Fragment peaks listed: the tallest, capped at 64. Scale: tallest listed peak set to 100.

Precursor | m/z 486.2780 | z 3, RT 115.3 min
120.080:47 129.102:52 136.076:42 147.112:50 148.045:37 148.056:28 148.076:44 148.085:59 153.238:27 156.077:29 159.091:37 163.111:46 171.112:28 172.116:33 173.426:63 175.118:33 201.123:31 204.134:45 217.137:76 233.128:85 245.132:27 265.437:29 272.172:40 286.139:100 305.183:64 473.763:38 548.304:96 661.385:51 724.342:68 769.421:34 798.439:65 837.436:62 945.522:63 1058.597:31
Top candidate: LGDLLFHISGVTGK
Match probability: 99%
Close rivals: none
Mods: none
Molecular formula: C67H109N17O19
Share of listed intensity explained: 42%
Bond coverage: 10 of 13
Protein match: Stalled ribosome sensor GCN1 (GCN1, Q92616)
Residues whose order the peaks leave open: L1-G2, S9-V11
Matched peaks:
120.080 imm. F
129.102 y1-18
147.112 y1
171.112 b2
204.134 y2
286.139 b3
305.183 y3
548.304 y6
661.385 y7
798.439 y8
945.522 y9
1058.597 y10

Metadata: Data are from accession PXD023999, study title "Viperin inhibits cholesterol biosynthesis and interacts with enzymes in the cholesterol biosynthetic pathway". The sample was prepared from Homo sapiens. Conditions of this sample: strain: HEK293T; material: cells; genotype: 3x-FLAG empty vector; treatment: anti-FLAG pull-down; extract: anti-FLAG immunoprecipitation. The protease here was trypsin. Peptides were fragmented with HCD and the spectra were recorded on Orbitrap Fusion.